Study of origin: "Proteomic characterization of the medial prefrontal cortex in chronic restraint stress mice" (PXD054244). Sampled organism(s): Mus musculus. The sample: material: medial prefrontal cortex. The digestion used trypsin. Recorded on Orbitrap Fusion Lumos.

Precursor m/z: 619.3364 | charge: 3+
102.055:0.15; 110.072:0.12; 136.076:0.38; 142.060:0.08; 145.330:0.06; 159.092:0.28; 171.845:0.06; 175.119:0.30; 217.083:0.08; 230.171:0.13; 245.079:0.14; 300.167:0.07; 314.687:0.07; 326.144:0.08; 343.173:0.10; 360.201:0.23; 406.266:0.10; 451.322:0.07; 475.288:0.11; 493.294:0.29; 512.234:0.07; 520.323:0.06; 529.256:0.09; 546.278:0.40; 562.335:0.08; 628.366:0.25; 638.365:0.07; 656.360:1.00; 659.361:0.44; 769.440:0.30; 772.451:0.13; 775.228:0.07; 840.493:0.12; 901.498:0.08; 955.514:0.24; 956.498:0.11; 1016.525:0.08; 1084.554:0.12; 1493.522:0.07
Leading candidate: (+304.21)-TSYLADEILWGQR (firm)
Mods: a TMTpro tag on the N-terminus | Theoretical neutral mass: 1854.9801 Da | Error: +3.9 ppm | Matched intensity: 81% | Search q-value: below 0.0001 | Species: Mus musculus | Residues the ladder does not order: G11-Q12
Annotated peaks: 175.12 is y1, 360.20 is y3, 546.28 is y4, 659.36 is y5, 772.45 is y6, 901.50 is y7, 1016.53 is y8, 406.27 is b1, 493.29 is b2, 656.36 is b3, 769.44 is b4, 840.49 is b5, 955.51 is b6, 1084.55 is b7, 343.17 is y3-NH3, 529.26 is y4-NH3, 475.29 is b2-H2O, 628.37 is a3, 217.08 is int DE-CO, 245.08 is int DE, 102.06 is immonium E, 136.08 is immonium Y, 159.09 is immonium W